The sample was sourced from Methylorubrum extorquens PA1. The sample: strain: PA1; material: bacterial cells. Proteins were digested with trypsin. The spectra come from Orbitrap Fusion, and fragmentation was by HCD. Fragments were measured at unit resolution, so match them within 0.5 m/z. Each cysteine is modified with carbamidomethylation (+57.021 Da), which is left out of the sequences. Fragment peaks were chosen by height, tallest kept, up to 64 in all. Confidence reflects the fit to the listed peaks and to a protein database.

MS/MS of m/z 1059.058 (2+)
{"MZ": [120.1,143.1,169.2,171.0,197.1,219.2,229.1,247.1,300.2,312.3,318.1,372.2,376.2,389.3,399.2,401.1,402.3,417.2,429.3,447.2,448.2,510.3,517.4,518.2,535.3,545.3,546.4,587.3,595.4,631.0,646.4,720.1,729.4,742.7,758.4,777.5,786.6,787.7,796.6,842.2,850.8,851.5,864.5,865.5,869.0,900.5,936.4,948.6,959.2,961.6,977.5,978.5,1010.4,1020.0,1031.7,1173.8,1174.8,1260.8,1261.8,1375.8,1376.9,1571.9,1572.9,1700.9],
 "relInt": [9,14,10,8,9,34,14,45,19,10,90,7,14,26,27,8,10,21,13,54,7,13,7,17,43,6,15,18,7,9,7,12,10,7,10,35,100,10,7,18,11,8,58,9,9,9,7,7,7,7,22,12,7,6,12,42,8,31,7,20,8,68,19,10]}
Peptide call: VFAVEPVDSPVISGGQPGPHK
Chance of being right: 0.99
Modified residues: none; Calculated mass: 2116.0953 Da; Backbone bonds with an ion: 11 of 20; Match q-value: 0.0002; Neutral mass: 2116.101 Da
Peak identities: 786.6 is y16(2+), 318.1 is b3, 1571.9 is y16, 864.5 is y9, 247.1 is b2, 535.3 is y5, 1173.8 is y12, 777.5 is y8, 219.2 is a2, 1260.8 is y13, 399.2 is b4-H2O, 389.3 is a4, 977.5 is y10, 417.2 is b4, 1375.8 is y14, 300.2 is b3-H2O, 1572.9 is y16+i, 842.2 is y17-H2O(2+), 587.3 is y12(2+), 546.4 is b5, 229.1 is b2-H2O, 978.5 is y10+i, 1700.9 is y17, 865.5 is y9+i, 120.1 is imm F, 900.5 is y18(2+), 631.0 is y13(2+), 1376.9 is y14+i, 1174.8 is y12+i, 646.4 is y6-NH3, 517.4 is y5-H2O, 936.4 is y19(2+), 1261.8 is y13+i